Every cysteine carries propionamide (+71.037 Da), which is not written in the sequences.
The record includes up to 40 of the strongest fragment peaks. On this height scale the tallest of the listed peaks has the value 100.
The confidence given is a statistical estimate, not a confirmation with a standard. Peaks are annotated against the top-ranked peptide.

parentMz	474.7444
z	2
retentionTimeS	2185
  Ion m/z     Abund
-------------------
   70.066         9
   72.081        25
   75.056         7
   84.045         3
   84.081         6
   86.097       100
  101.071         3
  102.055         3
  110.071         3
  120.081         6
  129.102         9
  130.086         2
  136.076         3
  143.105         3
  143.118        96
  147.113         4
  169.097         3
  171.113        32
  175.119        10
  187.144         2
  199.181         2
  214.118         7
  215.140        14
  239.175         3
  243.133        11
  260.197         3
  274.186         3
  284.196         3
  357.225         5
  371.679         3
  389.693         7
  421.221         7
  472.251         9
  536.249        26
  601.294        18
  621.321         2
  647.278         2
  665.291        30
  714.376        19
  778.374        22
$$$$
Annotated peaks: imm(V) = 72.081 | imm(E-H2O) = 84.045 | imm(L/I) = 86.097 | imm(E) = 102.055 | a2 = 143.118 | b2 = 171.113 | y1 = 175.119 | internal-LE-CO = 215.140 | internal-LE = 243.133 | y2 = 274.186 | b3 = 284.196 | y3-CH4SO = 357.225 | y6++ = 389.693 | y3 = 421.221 | y4-CH4SO = 472.251 | y4 = 536.249 | y5-CH4SO = 601.294 | y5-H2O = 647.278 | y5 = 665.291 | y6-CH4SO = 714.376 | y6 = 778.374
ID: GILEDM[Oxidation]VR (high)
PTMs: oxidation on M6
Theoretical neutral mass: 947.4746 Da
Error: -0.4 ppm
Backbone bonds with an ion: 6 of 7
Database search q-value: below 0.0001
Observed mass: 947.474 Da
Order not fixed by the main ion series: G1-I2

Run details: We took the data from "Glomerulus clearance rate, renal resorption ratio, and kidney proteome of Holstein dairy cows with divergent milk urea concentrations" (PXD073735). The biological material was derived from Bos taurus. The sample: strain: German Holstein; material: kidney cortex and medulla; medium: total mixed ration, 15% crude protein. enzyme=trypsin. MS used: Q Exactive HF.